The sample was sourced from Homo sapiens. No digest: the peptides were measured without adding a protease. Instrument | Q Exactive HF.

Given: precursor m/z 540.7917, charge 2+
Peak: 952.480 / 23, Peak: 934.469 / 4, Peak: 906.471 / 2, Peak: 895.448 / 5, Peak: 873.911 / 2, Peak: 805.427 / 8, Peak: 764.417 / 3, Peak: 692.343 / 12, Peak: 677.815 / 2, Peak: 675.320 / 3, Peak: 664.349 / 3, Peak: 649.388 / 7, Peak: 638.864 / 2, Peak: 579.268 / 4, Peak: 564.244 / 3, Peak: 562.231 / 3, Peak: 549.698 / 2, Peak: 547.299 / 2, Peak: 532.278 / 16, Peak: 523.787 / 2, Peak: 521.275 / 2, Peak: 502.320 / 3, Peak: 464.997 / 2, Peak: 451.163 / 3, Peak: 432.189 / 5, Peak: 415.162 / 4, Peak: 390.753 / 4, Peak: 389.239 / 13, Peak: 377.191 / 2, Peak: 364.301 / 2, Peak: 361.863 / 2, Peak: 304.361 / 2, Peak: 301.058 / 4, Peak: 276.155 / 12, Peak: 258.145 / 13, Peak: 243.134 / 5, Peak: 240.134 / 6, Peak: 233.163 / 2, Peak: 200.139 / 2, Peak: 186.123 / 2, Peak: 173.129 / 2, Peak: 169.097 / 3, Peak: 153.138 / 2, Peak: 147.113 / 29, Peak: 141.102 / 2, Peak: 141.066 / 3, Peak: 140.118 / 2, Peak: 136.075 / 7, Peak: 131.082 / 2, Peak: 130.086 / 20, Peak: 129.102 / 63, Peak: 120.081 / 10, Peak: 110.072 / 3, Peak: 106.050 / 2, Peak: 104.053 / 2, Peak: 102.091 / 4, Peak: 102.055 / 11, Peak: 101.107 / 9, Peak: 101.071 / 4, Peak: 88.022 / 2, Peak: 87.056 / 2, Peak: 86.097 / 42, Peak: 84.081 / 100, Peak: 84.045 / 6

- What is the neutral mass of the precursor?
  Applying (m/z − 1.00728) × 2 yields 1079.569 Da.

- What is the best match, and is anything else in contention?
  KGMDFILEK (high)

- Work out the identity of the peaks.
  147.113: y1; 276.155: y2; 389.239: y3; 502.320: y4; 649.388: y5; 764.417: y6; 952.480: y8; 186.123: b2; 432.189: b4; 692.343: b6; 805.427: b7; 934.469: b8; 129.102: y1-H2O; 130.086: y1-NH3; 258.145: y2-H2O; 169.097: b2-NH3; 415.162: b4-NH3; 562.231: b5-NH3; 675.320: b6-NH3; 101.107: a1; 664.349: a6; 906.471: a8; 532.278: parent-NH3++; 243.134: internal LE; 451.163: internal GMDF; 84.045: imm(E-H2O); 84.081: imm(K-NH3); 86.097: imm(L/I); 102.055: imm(E); 104.053: imm(M); 120.081: imm(F)